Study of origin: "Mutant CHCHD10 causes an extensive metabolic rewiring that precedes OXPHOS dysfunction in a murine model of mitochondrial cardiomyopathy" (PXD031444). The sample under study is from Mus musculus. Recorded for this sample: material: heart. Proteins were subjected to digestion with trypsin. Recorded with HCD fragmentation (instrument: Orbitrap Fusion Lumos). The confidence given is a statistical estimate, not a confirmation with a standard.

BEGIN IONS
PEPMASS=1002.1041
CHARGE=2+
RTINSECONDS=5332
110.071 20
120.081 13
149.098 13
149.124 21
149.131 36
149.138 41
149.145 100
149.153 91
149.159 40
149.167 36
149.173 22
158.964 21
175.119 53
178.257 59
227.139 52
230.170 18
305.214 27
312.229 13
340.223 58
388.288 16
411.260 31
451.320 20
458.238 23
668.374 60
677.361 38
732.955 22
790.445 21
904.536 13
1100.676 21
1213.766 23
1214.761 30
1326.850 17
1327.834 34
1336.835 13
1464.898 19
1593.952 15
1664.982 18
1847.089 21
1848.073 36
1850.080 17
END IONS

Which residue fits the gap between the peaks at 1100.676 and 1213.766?
That is a gap of 113.090, so it matches leucine or isoleucine (L/I) (residue mass 113.084).

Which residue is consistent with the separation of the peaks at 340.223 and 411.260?
Between the peaks lies a gap of 71.037, matching alanine (A), for which the residue mass is 71.037.

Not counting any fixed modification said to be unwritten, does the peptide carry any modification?
Yes: acetylation on the N-terminus and a TMTpro tag on K9.

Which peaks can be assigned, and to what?
175.119 -> y1 +R, 458.238 -> y4 +PAD, 668.374 -> y6 +PL, 1100.676 -> y7 +K(+304.21), 1213.766 -> y8 +L, 1326.850 -> y9 +L, 227.139 -> b2 +(+42.01)-AL, 340.223 -> b3 +L, 411.260 -> b4 +A, 677.361 -> b6 +EH, 790.445 -> b7 +L, 312.229 -> a3, 110.071 -> immonium H, 305.214 -> tag ion, 1214.761 -> y8 iso1

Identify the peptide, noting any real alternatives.
(+42.01)-ALLAEHLLK(+304.21)PLPADR - 0.99

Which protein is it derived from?
Glycolipid transfer protein (Gltp, Q9JL62), residues 2 to 16.

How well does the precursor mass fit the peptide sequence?
Calculated m/z 1002.1023 implies an error of +1.8 ppm.

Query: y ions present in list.
y1, y4, y6, y7, y8 and y9.